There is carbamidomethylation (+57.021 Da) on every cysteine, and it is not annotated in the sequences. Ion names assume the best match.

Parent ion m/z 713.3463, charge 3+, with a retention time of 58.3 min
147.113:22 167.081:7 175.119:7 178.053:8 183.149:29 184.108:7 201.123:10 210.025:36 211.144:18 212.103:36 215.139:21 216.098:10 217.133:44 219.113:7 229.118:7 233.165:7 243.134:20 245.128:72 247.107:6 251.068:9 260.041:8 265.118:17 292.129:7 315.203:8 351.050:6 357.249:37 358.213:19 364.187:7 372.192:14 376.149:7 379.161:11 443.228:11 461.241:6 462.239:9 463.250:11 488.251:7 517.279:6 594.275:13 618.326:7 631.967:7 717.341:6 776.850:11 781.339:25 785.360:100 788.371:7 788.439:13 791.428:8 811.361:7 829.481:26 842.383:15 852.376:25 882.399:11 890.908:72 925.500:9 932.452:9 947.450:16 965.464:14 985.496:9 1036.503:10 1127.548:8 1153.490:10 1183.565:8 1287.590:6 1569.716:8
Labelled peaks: 147.113 (y1); 183.149 (PL-28 internal); 184.108 (PN-28 internal); 211.144 (PL internal); 212.103 (PN internal); 215.139 (LT internal); 217.133 (a2); 245.128 (b2); 357.249 (y3); 358.213 (b3); 463.250 (y8(2+)); 517.279 (y4); 594.275 (y16(3+)); 618.326 (y5); 631.967 (y17(3+)); 776.850 (y14-17(2+)); 785.360 (y14(2+)); 788.439 (y7); 842.383 (y15(2+)); 890.908 (y16(2+)); 925.500 (y8); 947.450 (y17(2+)); 1127.548 (y10); 1287.590 (y11); 1569.716 (y14)
Top candidate: FPLPNPNACSDHGLTCPLK (confident)
PTMs: only the fixed ones; Chemical formula: C93H144N26O28S2; Calculated mass: 2137.0085 Da; Mass error: +4.0 ppm; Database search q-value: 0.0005; Source protein: MD-2-related lipid-recognition domain-containing protein (PLOB_00015627, A0ABN8R7W8); Order not fixed by the main ion series: F1-P2, P6-A8, S10-D11, G13-L14, P17-L18

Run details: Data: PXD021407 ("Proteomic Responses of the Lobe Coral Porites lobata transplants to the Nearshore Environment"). Sampled organism(s): Porites lobata. Conditions of this sample: material: coral fragment; extract: host S9 post-mitochondrial protein fraction, tryptic digest. Protease: trypsin. Recorded with HCD fragmentation (instrument: Q Exactive).